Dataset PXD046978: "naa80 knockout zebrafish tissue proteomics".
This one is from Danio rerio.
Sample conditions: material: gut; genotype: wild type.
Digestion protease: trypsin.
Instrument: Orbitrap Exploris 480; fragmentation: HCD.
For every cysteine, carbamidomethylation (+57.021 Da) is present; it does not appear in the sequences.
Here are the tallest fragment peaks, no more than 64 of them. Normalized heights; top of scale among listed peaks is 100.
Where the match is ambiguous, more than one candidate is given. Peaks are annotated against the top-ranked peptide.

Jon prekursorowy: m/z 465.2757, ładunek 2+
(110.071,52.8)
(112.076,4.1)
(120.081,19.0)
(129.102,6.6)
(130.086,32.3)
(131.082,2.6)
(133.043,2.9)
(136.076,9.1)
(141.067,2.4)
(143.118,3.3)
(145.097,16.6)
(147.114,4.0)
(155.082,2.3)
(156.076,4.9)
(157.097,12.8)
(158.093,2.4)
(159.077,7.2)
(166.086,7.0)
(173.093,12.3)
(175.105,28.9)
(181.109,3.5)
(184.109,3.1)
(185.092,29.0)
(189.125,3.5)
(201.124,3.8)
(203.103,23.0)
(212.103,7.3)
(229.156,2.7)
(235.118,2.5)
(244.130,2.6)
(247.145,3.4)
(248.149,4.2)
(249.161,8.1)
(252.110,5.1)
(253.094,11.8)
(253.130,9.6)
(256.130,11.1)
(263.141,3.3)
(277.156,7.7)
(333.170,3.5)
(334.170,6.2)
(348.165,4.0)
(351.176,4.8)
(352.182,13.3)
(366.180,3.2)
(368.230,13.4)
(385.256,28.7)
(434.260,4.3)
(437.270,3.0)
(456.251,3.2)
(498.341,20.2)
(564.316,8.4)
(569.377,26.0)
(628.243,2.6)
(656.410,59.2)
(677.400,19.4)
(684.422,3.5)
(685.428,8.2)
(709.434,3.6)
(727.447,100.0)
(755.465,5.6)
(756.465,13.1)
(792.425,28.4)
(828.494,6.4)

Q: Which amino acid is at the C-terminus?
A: It is arginine (R).

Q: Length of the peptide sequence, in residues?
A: Number of residues: 9.

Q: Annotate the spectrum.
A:
385.26 → y3
498.34 → y4
569.38 → y5
656.41 → y6
727.45 → y7
828.49 → y8
203.10 → b2
158.09 → y1-NH3
368.23 → y3-NH3
709.43 → y7-H2O
185.09 → b2-H2O
256.13 → b3-H2O
175.11 → a2
131.08 → internal-AS-CO
141.07 → internal-AS-H2O
145.10 → internal-TA-CO
155.08 → internal-TA-H2O
159.08 → internal-AS
173.09 → internal-TA

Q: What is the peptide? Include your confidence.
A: TTASALPIR
How sure: firm, 99%

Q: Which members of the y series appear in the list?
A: y3, y4, y5, y6, y7 and y8.

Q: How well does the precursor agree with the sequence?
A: Computed m/z 465.2744, giving +2.9 ppm error.